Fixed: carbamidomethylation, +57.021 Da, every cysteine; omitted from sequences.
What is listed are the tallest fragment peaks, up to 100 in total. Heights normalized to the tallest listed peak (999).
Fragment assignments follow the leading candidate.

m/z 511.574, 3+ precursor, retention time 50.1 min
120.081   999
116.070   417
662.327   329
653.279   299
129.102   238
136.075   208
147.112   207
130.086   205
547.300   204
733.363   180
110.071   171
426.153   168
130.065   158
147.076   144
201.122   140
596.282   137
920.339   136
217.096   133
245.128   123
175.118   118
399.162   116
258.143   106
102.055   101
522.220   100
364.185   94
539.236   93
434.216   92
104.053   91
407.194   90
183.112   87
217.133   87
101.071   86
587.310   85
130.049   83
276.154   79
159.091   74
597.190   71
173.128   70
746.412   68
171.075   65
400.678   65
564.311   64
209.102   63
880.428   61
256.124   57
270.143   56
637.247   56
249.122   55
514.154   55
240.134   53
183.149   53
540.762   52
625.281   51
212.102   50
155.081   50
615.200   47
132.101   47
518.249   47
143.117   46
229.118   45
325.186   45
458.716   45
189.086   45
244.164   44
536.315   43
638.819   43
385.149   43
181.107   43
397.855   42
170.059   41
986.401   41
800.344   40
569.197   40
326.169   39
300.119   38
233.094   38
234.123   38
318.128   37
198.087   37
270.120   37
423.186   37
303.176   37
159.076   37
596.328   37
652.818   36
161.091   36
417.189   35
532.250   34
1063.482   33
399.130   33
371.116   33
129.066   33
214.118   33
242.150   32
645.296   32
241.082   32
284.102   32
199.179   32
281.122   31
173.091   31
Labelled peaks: {"175.118": "y1 +R", "303.176": "y2 +Q", "434.216": "y3 +M", "547.300": "y4 +L", "662.327": "y5 +D", "733.363": "y6 +A", "880.428": "y7 +F", "209.102": "b2 +HA", "426.153": "b4 +CG", "539.236": "b5 +L", "270.120": "b5^2+", "653.279": "b6 +N", "800.344": "b7 +F", "400.678": "b7^2+", "986.401": "b9 +AD", "417.189": "y3-NH3", "645.296": "y5-NH3", "181.107": "a2", "625.281": "a6", "101.071": "imm(Q)", "104.053": "imm(M)", "110.071": "imm(H)", "120.081": "imm(F)"}
Peptide call: HACGLNFADLMQR
ID confidence: confident, 99%
Alternatives: nothing close
Modifications: only the fixed ones | Elemental formula: C64H101N21O19S2 | Monoisotopic mass: 1531.7024 Da | Bond coverage: 10 of 12 | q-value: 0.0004 | Measured neutral mass: 1531.700 Da | Specificity: one end was not made by the enzyme | Residues the ladder does not order: H1-A2, C3-G4

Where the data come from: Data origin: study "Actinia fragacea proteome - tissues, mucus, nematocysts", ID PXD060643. The sample derives from Actinia fragacea. Sample details: extract: SDT buffer protein extract, trypsin digest. For digestion, trypsin was used. The instrument used was Q Exactive HF.